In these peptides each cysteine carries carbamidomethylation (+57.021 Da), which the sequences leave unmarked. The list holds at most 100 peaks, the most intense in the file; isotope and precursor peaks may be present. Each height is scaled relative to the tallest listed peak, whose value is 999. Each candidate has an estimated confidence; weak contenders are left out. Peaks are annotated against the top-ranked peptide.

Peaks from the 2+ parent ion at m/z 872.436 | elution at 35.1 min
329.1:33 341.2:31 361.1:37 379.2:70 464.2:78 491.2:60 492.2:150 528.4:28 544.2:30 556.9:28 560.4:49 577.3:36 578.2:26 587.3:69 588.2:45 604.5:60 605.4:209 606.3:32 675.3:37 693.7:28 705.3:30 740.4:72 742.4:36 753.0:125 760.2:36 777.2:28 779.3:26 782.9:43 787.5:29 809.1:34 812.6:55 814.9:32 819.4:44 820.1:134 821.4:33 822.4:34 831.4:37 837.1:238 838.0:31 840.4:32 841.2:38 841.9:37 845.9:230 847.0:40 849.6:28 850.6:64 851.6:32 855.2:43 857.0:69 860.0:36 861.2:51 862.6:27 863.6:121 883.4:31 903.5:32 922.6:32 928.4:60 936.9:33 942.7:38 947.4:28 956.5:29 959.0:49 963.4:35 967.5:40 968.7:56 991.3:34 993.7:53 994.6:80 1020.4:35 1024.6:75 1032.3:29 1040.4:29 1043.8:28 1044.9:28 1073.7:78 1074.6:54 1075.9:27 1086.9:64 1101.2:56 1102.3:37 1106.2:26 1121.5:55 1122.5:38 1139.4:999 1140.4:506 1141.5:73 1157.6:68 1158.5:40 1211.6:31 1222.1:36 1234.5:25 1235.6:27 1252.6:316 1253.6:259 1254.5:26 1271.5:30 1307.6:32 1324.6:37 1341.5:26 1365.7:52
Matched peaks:
491.2  y4
705.3  y6 +TL
967.5  y8 +FD
1139.4  y10 +N[+0.9840]G
1252.6  y11 +I
1365.7  y12 +L
379.2  b3 +YTN
492.2  b4 +L
605.4  b5 +I
1324.6  b12
1121.5  y10-H2O
361.1  b3-H2O
1307.6  b12-NH3
464.2  a4
577.3  a5
863.6  precursor-H2O++
606.3  b5 iso1
1140.4  y10 iso1
Proposed peptide: YTNLIN[+0.9840]GFDTLALCK [98%]
Modifications: deamidation on N6
Chemical formula: C78H122N18O25S
Calculated mass: 1742.8549 Da
Bond coverage: 7 of 14
From protein: Adenylosuccinate synthetase (purA, A0AAC9QTB4)
Location: 316-330
Taxon: Eubacterium limosum
Residues whose order the peaks leave open: Y1-N3, N6-G7, F8-D9, T10-L11, L13-K15

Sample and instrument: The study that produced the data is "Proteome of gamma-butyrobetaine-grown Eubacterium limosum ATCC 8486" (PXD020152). The biological source of the sample is Eubacterium limosum. Peptides were produced with trypsin as the protease. Spectrometer: Orbitrap Fusion. Fragment m/z values are accurate only to about 0.5.